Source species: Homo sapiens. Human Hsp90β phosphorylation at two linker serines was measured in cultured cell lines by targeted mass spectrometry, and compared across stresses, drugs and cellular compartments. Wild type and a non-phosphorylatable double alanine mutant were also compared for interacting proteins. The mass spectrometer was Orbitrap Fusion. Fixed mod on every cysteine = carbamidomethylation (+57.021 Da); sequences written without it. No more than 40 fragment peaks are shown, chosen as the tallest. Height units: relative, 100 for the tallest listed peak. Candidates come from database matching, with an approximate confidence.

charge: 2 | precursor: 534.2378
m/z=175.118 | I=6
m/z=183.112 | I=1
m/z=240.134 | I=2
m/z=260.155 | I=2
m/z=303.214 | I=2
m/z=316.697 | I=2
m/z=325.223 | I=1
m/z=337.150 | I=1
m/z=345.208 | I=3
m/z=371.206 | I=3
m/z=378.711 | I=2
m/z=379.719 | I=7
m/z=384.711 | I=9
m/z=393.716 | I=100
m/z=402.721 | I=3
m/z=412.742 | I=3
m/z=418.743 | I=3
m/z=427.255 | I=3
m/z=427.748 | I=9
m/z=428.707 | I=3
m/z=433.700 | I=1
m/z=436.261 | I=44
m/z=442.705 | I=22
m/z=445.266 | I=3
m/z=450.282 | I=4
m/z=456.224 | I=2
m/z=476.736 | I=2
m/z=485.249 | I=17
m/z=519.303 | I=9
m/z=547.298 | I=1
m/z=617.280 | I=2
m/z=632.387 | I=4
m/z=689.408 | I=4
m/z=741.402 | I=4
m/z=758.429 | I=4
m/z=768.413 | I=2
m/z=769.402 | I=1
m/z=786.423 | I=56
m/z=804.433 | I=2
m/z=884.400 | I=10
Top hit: LS[Phospho]GLS[Phospho]FKR
Reliability: very high
Not ruled out: none
PTMs: phosphorylation on S2 and phosphorylation on S5; Chemical formula: C41H72N12O17P2; Precursor mass error: -0.3 ppm; Intensity explained: 18%; Protein's organism: Homo sapiens; Measured neutral mass: 1066.461 Da; Order not fixed by the main ion series: L1-L4
Explained peaks:
m/z 175.118: y1
m/z 183.112: b2-H3PO4
m/z 240.134: b3-H3PO4
m/z 260.155: y4-H3PO4 2+
m/z 303.214: y2
m/z 316.697: y5-H3PO4 2+
m/z 345.208: y6-H3PO4 2+
m/z 428.707: y7-H3PO4 2+
m/z 450.282: y3
m/z 485.249: p-H3PO4 2+
m/z 519.303: y4-H3PO4
m/z 617.280: y4
m/z 632.387: y5-H3PO4
m/z 689.408: y6-H3PO4
m/z 769.402: y6-H2O